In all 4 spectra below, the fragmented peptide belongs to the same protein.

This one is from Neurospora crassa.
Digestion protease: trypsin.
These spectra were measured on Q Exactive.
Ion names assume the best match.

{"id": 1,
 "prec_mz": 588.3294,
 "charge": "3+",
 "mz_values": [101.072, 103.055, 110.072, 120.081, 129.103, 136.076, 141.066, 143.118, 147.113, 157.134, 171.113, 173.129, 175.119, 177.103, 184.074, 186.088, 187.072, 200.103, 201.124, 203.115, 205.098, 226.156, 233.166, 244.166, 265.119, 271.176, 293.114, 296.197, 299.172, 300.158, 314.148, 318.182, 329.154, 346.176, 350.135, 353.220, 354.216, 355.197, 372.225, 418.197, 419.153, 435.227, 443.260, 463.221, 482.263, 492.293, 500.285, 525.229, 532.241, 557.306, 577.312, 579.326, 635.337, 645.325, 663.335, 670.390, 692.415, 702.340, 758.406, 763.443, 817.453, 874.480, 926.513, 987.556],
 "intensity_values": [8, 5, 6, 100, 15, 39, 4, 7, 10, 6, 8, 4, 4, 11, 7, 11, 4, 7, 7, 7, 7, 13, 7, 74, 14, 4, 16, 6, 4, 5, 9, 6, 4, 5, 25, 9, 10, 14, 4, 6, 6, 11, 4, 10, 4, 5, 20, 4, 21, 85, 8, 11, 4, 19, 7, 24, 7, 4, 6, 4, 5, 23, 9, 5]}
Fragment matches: 147.11 y1+, 244.17 y2+, 372.23 y3+, 443.26 y4+, 500.29 y5+, 557.31 y6+, 670.39 y7+, 817.45 y8+, 874.48 y9+, 987.56 y10+, 293.11 b2+, 350.14 b3+, 463.22 b4+, 663.34 b6+, 129.10 y1-H2O+, 226.16 y2-H2O+, 354.22 y3-H2O+, 355.20 y3-NH3+, 645.33 b6-H2O+, 758.41 b7-H2O+, 265.12 a2+, 435.23 a4+, 635.34 a6+, 143.12 int GI-CO, 171.11 int GI, 173.13 int IS-CO, 177.10 int GF-CO, 186.09 int GGA, 187.07 int EG, 200.10 int AQ, 201.12 int IS, 205.10 int GF, 299.17 int LGGA, 300.16 int EGI, 314.15 int GGAQ, 318.18 int IGF, 101.07 imm(Q), 120.08 imm(F), 136.08 imm(Y)
First choice: YEGIISIIGFLGGAQPK (almost certain)

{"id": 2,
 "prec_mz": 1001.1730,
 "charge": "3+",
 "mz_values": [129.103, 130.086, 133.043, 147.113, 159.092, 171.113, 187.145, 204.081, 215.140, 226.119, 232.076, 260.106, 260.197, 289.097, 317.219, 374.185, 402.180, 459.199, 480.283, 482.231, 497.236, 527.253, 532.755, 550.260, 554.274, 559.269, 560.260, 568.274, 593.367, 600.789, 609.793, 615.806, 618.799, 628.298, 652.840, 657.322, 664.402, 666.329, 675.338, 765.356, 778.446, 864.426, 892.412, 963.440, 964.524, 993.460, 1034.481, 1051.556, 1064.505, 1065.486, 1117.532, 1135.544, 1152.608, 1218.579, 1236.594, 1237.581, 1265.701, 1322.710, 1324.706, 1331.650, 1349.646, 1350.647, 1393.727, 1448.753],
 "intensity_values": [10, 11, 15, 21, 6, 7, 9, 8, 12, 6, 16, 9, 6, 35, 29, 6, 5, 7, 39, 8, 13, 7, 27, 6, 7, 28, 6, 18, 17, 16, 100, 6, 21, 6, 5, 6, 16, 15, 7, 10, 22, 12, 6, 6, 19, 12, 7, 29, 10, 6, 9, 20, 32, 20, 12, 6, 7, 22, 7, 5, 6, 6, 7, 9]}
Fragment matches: 147.11 y1+, 260.20 y2+, 317.22 y3+, 480.28 y4+, 593.37 y5+, 664.40 y6+, 778.45 y7+, 964.52 y8+, 1051.56 y9+, 1152.61 y10+, 1265.70 y11+, 1322.71 y12+, 628.30 b6+, 765.36 b7+, 864.43 b8+, 993.46 b9+, 497.24 b9++, 1064.51 b10+, 532.76 b10++, 1135.54 b11+, 568.27 b11++, 1236.59 b12+, 618.80 b12++, 675.34 b13++, 1448.75 b14+, 129.10 y1-H2O+, 130.09 y1-NH3+, 1117.53 b11-H2O+, 559.27 b11-H2O++, 1218.58 b12-H2O+, 609.79 b12-H2O++, 1331.65 b13-H2O+, 666.33 b13-H2O++, 171.11 a2+, 187.15 int TL-CO, 204.08 int C(+57.02)A-CO, 215.14 int TL, 232.08 int C(+57.02)A, 260.11 int VC(+57.02), 289.10 int C(+57.02)AG, 402.18 int C(+57.02)AGL, 459.20 int SWNA, 133.04 imm(C(cam)), 159.09 imm(W)
First choice: TPSNLDHVEAATLVC(+57.02)AGLTSWNALYGLK (almost certain)

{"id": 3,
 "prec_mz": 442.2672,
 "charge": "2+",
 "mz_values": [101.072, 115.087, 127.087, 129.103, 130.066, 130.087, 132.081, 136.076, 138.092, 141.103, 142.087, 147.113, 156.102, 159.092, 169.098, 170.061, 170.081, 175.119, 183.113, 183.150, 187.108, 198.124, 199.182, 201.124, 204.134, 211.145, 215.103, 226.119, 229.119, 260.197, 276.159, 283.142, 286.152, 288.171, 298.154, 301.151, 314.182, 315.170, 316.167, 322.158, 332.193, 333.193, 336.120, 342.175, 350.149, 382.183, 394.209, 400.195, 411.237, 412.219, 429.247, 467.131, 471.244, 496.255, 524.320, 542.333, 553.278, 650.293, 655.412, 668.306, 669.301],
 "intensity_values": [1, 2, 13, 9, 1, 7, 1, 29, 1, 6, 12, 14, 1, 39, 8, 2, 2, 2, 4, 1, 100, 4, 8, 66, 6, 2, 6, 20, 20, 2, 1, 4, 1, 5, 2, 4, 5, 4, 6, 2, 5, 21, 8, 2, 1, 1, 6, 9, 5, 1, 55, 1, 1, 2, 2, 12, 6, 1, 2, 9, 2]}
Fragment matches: 147.11 y1+, 204.13 y2+, 332.19 y3+, 429.25 y4+, 542.33 y5+, 655.41 y6+, 229.12 b2+, 129.10 y1-H2O+, 130.09 y1-NH3+, 187.11 y2-NH3+, 314.18 y3-H2O+, 315.17 y3-NH3+, 411.24 y4-H2O+, 412.22 y4-NH3+, 201.12 a2+, 183.15 int IP-CO, 198.12 int PQ-CO, 211.15 int IP, 226.12 int PQ, 283.14 int PQG, 101.07 imm(Q)
First choice: DLIIPQGK (almost certain)

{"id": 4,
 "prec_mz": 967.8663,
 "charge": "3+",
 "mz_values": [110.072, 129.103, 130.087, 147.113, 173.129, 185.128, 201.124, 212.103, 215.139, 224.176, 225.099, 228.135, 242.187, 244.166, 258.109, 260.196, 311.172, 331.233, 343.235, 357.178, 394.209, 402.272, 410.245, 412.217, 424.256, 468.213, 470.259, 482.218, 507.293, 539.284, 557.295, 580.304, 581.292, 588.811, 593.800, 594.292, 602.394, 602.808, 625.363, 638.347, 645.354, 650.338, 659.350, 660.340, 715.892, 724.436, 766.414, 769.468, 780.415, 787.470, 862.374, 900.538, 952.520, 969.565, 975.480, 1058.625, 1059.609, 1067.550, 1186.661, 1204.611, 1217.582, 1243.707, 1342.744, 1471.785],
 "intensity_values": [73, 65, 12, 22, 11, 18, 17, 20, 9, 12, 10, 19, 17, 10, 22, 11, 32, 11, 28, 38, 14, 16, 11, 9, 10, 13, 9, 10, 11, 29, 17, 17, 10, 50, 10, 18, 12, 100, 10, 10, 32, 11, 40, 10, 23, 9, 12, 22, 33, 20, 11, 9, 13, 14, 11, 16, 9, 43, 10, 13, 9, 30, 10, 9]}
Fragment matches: 147.11 y1+, 260.20 y2+, 331.23 y3+, 402.27 y4+, 602.39 y6+, 787.47 y8+, 1058.63 y11+, 1243.71 y14+, 242.19 b2+, 343.24 b3+, 952.52 b9+, 1067.55 b10+, 1204.61 b11+, 602.81 b11++, 659.35 b12++, 715.89 b13++, 780.42 b14++, 129.10 y1-H2O+, 130.09 y1-NH3+, 769.47 y8-H2O+, 224.18 b2-H2O+, 593.80 b11-H2O++, 594.29 b11-NH3++, 650.34 b12-H2O++, 173.13 int SL-CO, 185.13 int LA, 201.12 int SL, 212.10 int PN, 215.14 int LT, 110.07 imm(H)
First choice: KLTPNNQGVDHIIEVGGAGTLGQSLAAIK (almost certain)

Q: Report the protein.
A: Zinc-containing alcohol dehydrogenase (mig-6, Q7S0R4).

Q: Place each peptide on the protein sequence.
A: DLIIPQGK (50-57), TPSNLDHVEAATLVCAGLTSWNALYGLK (136-163), KLTPNNQGVDHIIEVGGAGTLGQSLAAIK (230-258), YEGIISIIGFLGGAQPK (259-275).

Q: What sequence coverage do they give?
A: Residues covered: 82; residues in the protein: 346; coverage: 24%.